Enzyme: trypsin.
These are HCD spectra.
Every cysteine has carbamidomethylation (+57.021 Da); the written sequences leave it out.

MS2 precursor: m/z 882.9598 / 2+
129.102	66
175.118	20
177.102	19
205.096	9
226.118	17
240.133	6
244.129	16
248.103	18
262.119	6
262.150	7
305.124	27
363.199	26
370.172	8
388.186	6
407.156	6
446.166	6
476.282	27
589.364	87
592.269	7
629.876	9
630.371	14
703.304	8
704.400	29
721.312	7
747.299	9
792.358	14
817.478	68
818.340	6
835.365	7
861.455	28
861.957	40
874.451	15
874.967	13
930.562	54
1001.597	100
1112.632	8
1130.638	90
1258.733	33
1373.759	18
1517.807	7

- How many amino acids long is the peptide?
  16 residues long.

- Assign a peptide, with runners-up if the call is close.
  (carb)-GFGSDKEAILDIITSR
Est. probability: 99%

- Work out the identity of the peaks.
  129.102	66 none
175.118	20 y1
177.102	19 int. FG-CO
205.096	9 int. FG
226.118	17 none
240.133	6 none
244.129	16 int. DK
248.103	18 b2
262.119	6 none
262.150	7 y2
305.124	27 b3
363.199	26 y3
370.172	8 none
388.186	6 none
407.156	6 int. FGSD
446.166	6 none
476.282	27 y4
589.364	87 y5
592.269	7 none
629.876	9 y11++
630.371	14 none
703.304	8 none
704.400	29 y6
721.312	7 none
747.299	9 b7-NH3
792.358	14 none
817.478	68 y7
818.340	6 b8-NH3
835.365	7 b8
861.455	28 none
861.957	40 none
874.451	15 precursor-NH3++
874.967	13 none
930.562	54 y8
1001.597	100 y9
1112.632	8 y10-H2O
1130.638	90 y10
1258.733	33 y11
1373.759	18 y12
1517.807	7 y14

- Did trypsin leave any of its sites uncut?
  1 missed: after K6.

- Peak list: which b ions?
  b2, b3 and b8.

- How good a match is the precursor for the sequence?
  m/z calculated: 882.9600. Resulting error: -0.2 ppm.